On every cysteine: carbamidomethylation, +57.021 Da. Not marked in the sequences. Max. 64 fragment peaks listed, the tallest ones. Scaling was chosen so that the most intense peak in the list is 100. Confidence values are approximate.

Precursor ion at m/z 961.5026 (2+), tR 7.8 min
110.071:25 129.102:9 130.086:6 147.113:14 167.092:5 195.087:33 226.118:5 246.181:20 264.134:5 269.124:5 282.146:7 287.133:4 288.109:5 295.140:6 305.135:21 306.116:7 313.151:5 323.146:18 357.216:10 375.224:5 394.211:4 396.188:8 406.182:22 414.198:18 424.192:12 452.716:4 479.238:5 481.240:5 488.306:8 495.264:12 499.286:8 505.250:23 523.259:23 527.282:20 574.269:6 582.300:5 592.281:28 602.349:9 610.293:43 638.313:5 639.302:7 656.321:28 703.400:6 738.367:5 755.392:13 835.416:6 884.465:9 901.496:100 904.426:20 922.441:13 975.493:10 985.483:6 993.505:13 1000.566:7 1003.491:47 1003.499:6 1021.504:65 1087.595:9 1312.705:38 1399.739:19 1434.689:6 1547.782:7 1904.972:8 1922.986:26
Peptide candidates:
1. HGQTVSPQSVPTTNLEVK, probability 99%
Modifications: none | Molecular formula: C82H136N24O29 | Calculated mass: 1920.9905 Da | Mass error: +0.1 ppm | Measured neutral mass: 1920.991 Da
Interpreted peaks: imm(H) = 110.071; y_1-H2O = 129.102; y_1-NH3 = 130.086; y_1 = 147.113; a_2 = 167.092; b_2 = 195.087; PQ internal = 226.118; y_2 = 246.181; GQT-H2O internal = 269.124; GQT internal = 287.133; SPQ-H2O internal = 295.140; b_3-H2O = 305.135; b_3-NH3 = 306.116; SPQ internal = 313.151; b_3 = 323.146; y_3-H2O = 357.216; y_3 = 375.224; b_4-H2O = 406.182; PTTN internal = 414.198; b_4 = 424.192; b_9-H2O²⁺ = 452.716; y_4 = 488.306; a_5 = 495.264; b_5-H2O = 505.250; b_5 = 523.259; PTTNL internal = 527.282; a_6 = 582.300; b_6-H2O = 592.281; y_5 = 602.349; b_6 = 610.293; PTTNLE internal = 656.321; y_6 = 703.400; y_8-NH3 = 884.465; y_8 = 901.496; b_9-H2O = 904.426; b_9 = 922.441; a_10 = 993.505; y_9 = 1000.566; b_10-H2O = 1003.499; b_10 = 1021.504; y_10 = 1087.595; y_12 = 1312.705; y_13 = 1399.739; b_14 = 1434.689; b_15 = 1547.782

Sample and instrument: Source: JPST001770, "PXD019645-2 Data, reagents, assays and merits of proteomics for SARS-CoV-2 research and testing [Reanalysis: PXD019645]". Proteins were digested with trypsin. Instrument | Orbitrap Fusion Lumos.